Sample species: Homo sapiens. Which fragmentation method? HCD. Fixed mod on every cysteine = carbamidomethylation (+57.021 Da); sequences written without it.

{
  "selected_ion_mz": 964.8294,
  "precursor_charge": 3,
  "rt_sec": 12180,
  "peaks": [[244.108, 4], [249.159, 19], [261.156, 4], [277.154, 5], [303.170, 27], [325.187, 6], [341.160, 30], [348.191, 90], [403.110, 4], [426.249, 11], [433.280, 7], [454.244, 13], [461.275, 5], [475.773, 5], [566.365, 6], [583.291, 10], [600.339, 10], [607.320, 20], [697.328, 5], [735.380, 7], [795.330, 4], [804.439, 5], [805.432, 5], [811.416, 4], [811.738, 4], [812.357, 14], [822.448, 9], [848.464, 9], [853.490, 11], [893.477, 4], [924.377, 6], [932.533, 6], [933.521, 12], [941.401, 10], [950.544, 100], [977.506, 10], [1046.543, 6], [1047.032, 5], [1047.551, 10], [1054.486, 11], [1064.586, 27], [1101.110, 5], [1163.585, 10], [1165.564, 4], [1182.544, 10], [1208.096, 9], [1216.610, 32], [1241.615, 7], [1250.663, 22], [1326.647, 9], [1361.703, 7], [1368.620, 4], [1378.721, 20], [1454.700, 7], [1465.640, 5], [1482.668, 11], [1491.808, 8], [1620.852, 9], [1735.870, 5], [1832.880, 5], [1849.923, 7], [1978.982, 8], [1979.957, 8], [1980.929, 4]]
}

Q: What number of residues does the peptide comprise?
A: 24 residues in total.

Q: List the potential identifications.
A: {"ALYIPGWIENDEIQWNPPRPEINK": 0.99}

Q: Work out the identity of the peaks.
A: 950.544 (y8) | 348.191 (b3) | 1216.610 (y20(2+)) | 341.160 (int. PGW) | 1064.586 (y9) | 1250.663 (y10) | 1378.721 (y11) | 249.159 (int. LY-28) | 454.244 (int. IPGW) | 933.521 (y8-17) | 853.490 (y7) | 583.291 (int. PGWIE) | 1047.551 (y9-17) | 600.339 (y5) | 1620.852 (y13) | 1208.096 (y20-17(2+)) | 1491.808 (y12) | 1978.982 (y16) | 1361.703 (y11-17) | 433.280 (a4) | 1849.923 (y15) | 932.533 (y8-18) | 1735.870 (y14) | 697.328 (int. PGWIEN) | 1832.880 (y15-17) | 277.154 (int. LY) | 475.773 (y8(2+)) | 461.275 (b4) | 261.156 (y2) | 244.108 (int. GW)

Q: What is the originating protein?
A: Calcium-activated chloride channel regulator 1 (CLCA1, A8K7I4), residues 695 to 718.

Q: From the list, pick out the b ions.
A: b3 and b4.

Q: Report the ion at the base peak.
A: m/z 950.544 represents y8, namely the last 8 residues (PPRPEINK), charge 1+.